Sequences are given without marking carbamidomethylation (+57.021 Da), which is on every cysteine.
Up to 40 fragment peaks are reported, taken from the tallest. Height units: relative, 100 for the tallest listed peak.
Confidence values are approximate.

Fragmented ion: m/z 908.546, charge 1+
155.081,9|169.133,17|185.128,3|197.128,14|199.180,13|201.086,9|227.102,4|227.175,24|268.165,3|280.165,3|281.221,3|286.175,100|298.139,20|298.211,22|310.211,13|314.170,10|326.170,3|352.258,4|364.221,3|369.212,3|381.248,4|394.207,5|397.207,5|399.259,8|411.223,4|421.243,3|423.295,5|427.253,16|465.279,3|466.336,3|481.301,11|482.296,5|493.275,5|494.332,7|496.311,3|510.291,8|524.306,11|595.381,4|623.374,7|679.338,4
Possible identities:
1) LLAEPVPGI (99%)
Modified residues: none
Elemental formula: C43H73N9O12
Explained intensity: 78%
Bond coverage: 5 of 8
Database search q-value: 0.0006
Neutral mass: 907.539 Da
Order taken from the database: P7-I9
Peak annotations:
PG internal: 155.081
PV-CO internal: 169.133
LA internal: 185.128
PV internal: 197.128
a2: 199.180
AE internal: 201.086
EP internal: 227.102
b2: 227.175
y3-H2O: 268.165
y3: 286.175
AEP internal: 298.139
b3: 298.211
LAE internal: 314.170
EPV internal: 326.170
AEPV internal: 397.207
a4: 399.259
LAEP internal: 411.223
b4: 427.253
y5: 482.296
a5: 496.311
b5: 524.306
a6: 595.381
b6: 623.374

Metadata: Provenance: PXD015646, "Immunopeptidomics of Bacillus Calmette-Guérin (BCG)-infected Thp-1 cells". Recorded for this sample: organism: Homo sapiens infected with Mycobacterium bovis BCG; strain: THP-1; material: macrophage-like cells (PMA-differentiated); treatment: infection with BCG-GFP; extract: HLA class I-bound peptides (W6/32 immunoprecipitation); fraction: pooled even HPLC fractions. Enzyme field: none; sample not digested. The peptides were measured on Orbitrap Fusion Lumos.